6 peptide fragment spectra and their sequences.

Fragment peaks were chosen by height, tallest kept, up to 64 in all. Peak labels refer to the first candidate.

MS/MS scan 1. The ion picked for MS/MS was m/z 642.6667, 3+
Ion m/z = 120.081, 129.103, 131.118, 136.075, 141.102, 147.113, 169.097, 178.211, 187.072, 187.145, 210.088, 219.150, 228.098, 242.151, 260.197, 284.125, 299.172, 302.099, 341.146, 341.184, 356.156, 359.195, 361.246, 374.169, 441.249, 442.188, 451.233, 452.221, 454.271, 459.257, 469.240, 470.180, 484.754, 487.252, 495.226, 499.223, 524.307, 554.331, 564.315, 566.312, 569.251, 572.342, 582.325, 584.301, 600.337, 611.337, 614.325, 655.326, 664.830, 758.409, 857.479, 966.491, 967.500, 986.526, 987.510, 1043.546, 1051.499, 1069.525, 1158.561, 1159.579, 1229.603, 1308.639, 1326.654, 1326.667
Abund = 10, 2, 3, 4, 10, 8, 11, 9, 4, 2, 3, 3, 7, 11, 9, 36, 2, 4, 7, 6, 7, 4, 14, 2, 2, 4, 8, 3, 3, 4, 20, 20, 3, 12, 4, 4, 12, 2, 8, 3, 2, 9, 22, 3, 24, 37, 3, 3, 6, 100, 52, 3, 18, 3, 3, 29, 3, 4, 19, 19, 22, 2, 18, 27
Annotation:
147.113: y1 +K
260.197: y2 +L
361.246: y3 +T
524.307: y4 +Y
611.337: y5 +S
758.409: y6 +F
857.479: y7 +V
986.526: y8 +E
1043.546: y9 +G
1158.561: y10 +D
1229.603: y11 +A
1326.654: y12 +P
242.151: b2 +IQ
299.172: b3 +G
487.252: b5 +ST
600.337: b6 +I
1069.525: b11
129.103: y1-18
484.754: y8-18(2+)
1308.639: y12-18
655.326: y12-17(2+)
469.240: b5-18
582.325: b6-18
1051.499: b11-18
459.257: a5
572.342: a6
141.102: int. PA-28
169.097: int. PA
187.072: int. AD
284.125: int. PAD
302.099: int. DGE
341.146: int. PADG
359.195: int. GSTI
374.169: int. QGST
499.223: int. FSYT
120.081: imm(F)
136.075: imm(Y)
Leading candidate: IQGSTIPADGEVFSYTLK
Confidence: 99%
Lower-ranked matches: -
Modifications: none | Precursor mass error: +0.0 ppm | Matched intensity: 75% | Backbone bonds with an ion: 15 of 17 | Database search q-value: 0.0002 | Organism: Trichoplusia ni

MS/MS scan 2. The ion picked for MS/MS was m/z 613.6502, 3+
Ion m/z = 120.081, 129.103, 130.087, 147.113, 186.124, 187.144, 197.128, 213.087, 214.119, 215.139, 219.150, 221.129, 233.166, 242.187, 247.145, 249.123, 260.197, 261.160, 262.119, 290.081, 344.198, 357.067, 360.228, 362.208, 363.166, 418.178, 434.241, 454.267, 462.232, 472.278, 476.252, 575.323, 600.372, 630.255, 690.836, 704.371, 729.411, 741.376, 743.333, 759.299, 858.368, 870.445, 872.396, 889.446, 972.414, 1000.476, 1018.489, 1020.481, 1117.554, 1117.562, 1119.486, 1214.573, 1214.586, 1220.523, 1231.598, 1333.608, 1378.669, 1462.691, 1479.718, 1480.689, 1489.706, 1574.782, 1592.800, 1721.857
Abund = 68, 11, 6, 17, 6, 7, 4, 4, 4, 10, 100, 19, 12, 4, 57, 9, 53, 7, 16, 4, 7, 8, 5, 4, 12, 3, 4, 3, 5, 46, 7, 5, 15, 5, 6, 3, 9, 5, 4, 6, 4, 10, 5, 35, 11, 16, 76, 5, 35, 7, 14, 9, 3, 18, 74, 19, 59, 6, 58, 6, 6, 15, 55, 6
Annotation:
147.113: y1 +K
260.197: y2 +I
472.278: y4 +PD
600.372: y5 +K
729.411: y6 +E
889.446: y7 +C(cam)
1018.489: y8 +E
1117.554: y9 +V
1231.598: y10 +N
1378.669: y11 +F
1479.718: y12 +T
1592.800: y13 +L
870.445: y14(2+) +F
247.145: b2 +VF
360.228: b3 +L
129.103: y1-18
130.087: y1-17
242.187: y2-18
454.267: y4-18
1000.476: y8-18
1214.573: y10-17
1462.691: y12-17
1574.782: y13-18
1721.857: y14-18
704.371: b6-18
219.150: a2
186.124: int. NV-28
187.144: int. LT-28
197.128: int. LT-18
213.087: int. PD
214.119: int. NV
215.139: int. LT
221.129: int. TF-28
233.166: int. FL-28
249.123: int. TF
261.160: int. FL
262.119: int. FN
290.081: int. EC(cam)
344.198: int. FLT-18
362.208: int. FLT
363.166: int. TFN
418.178: int. C(cam)EK
462.232: int. TFNV
476.252: int. LTFN
120.081: imm(F)
Leading candidate: VFLTFNVEC(cam)EKPDIK
Confidence: 99%
Lower-ranked matches: -
Modifications: carbamidomethylation on C9 | Precursor mass error: +0.2 ppm | Matched intensity: 88% | Backbone bonds with an ion: 13 of 14 | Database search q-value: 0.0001 | Organism: Trichoplusia ni

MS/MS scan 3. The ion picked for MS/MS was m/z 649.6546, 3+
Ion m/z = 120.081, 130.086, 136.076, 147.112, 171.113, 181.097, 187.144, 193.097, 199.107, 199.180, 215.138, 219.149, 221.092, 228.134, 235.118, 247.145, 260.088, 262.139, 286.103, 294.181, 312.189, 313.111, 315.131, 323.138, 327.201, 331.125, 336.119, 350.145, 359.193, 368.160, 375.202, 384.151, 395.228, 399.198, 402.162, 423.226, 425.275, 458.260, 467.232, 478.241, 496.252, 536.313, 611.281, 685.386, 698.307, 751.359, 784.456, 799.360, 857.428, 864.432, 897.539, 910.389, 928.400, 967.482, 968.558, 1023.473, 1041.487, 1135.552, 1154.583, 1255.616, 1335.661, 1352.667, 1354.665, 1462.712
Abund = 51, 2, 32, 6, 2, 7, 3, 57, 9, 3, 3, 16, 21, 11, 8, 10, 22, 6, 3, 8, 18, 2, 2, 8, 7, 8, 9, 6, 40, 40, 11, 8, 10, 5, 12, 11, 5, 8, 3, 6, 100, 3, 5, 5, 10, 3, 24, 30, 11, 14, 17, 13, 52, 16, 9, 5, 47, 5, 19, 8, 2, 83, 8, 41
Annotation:
147.112: y1 +K
262.139: y2 +D
399.198: y3 +H
496.252: y4 +P
611.281: y5 +D
698.307: y6 +S
799.360: y7 +T
928.400: y8 +E
1041.487: y9 +I
1154.583: y10 +I
1255.616: y11 +T
1352.667: y12 +P
221.092: b2 +GY
368.160: b3 +F
467.232: b4 +V
130.086: y1-17
478.241: y4-18
910.389: y8-18
1023.473: y9-18
1335.661: y12-17
1462.712: y13-18
350.145: b3-18
193.097: a2
171.113: int. PT-28
181.097: int. PT-18
187.144: int. TI-28
199.107: int. PT
215.138: int. TI
219.149: int. FV-28
228.134: int. VQ
235.118: int. PH
247.145: int. FV
294.181: int. PTI-18
312.189: int. PTI
375.202: int. FVQ
425.275: int. PTII
120.081: imm(F)
136.076: imm(Y)
Leading candidate: GYFVQPTIIETSDPHDK
Confidence: 99%
Lower-ranked matches: -
Modifications: none | Precursor mass error: -0.1 ppm | Matched intensity: 74% | Backbone bonds with an ion: 15 of 16 | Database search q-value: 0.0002 | Organism: Trichoplusia ni

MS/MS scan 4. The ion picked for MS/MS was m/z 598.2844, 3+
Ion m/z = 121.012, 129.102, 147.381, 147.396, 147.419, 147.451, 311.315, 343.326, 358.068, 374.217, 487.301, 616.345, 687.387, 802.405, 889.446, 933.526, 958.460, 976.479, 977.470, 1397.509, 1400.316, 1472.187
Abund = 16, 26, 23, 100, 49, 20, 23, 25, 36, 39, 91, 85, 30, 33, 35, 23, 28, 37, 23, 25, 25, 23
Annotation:
374.217: y3 +QAR
487.301: y4 +I
616.345: y5 +E
687.387: y6 +A
802.405: y7 +D
889.446: y8 +S
976.479: y9 +S
958.460: y9-18
Leading candidate: IKDDM(ox)PTSSDAEIQAR
Confidence: 90%
Lower-ranked matches: -
Modifications: oxidation on M5 | Precursor mass error: +0.3 ppm | Matched intensity: 46% | Backbone bonds with an ion: 7 of 15 | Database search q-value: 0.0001 | Organism: Trichoplusia ni

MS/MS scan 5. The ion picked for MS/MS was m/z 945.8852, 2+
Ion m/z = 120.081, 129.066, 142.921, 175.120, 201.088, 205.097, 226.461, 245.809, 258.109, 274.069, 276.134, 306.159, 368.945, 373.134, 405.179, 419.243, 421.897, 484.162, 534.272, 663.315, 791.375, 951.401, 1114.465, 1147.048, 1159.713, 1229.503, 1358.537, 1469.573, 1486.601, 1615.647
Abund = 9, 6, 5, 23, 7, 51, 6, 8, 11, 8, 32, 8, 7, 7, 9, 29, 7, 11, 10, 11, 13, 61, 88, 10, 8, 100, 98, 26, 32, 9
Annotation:
175.120: y1 +R
306.159: y2 +M
419.243: y3 +L
534.272: y4 +D
663.315: y5 +E
791.375: y6 +Q
951.401: y7 +C(cam)
1114.465: y8 +Y
1229.503: y9 +D
1358.537: y10 +E
1486.601: y11 +Q
1615.647: y12 +E
205.097: b2 +FG
276.134: b3 +A
405.179: b4 +E
1469.573: y11-17
129.066: int. GA
201.088: int. AE
258.109: int. EQ
373.134: int. QED
120.081: imm(F)
Leading candidate: FGAEQEDYC(cam)QEDLMR
Confidence: 99%
Lower-ranked matches: -
Modifications: carbamidomethylation on C9 | Precursor mass error: -0.1 ppm | Matched intensity: 90% | Backbone bonds with an ion: 13 of 14 | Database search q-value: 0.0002 | Organism: Trichoplusia ni

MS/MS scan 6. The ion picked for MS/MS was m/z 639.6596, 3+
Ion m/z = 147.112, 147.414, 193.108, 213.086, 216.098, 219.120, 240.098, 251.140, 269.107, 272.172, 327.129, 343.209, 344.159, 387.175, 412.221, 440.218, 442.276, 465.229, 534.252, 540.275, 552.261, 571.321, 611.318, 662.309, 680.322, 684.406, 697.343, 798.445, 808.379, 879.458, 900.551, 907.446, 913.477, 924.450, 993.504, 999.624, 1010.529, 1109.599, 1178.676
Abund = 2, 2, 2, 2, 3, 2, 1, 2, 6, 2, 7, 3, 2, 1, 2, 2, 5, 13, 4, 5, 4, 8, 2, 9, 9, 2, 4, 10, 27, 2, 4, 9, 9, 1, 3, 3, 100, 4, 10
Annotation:
272.172: y2 +PR
343.209: y3 +A
442.276: y4 +V
571.321: y5 +E
684.406: y6 +L
798.445: y7 +N
913.477: y8 +D
1010.529: y9 +P
1109.599: y10 +V
269.107: b2 +HM
465.229: b4 +PV
552.261: b5 +S
680.322: b6 +Q
808.379: b7 +Q
907.446: b8 +V
993.504: y9-17
534.252: b5-18
662.309: b6-18
879.458: a8
213.086: int. PD
216.098: int. SQ
327.129: int. PDN
344.159: int. SQQ
412.221: int. PVSQ
440.218: int. QVPD
540.275: int. PVSQQ
Leading candidate: HMPVSQQVPDNLEVAPR
Confidence: 99%
Lower-ranked matches: -
Modifications: none | Precursor mass error: -0.2 ppm | Matched intensity: 87% | Backbone bonds with an ion: 13 of 16 | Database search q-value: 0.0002 | Organism: Trichoplusia ni

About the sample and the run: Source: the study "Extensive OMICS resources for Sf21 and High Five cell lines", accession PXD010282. The study's record names Spodoptera frugiperda and Trichoplusia ni. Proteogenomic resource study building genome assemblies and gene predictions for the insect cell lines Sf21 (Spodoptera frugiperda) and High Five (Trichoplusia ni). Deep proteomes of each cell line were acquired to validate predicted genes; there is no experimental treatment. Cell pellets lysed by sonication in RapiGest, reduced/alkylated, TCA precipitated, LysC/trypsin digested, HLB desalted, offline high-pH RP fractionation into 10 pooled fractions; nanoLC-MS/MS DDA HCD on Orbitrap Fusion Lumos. Digest: trypsin. Fragment peaks have been charge-reduced to 1+ wherever their charge could be determined.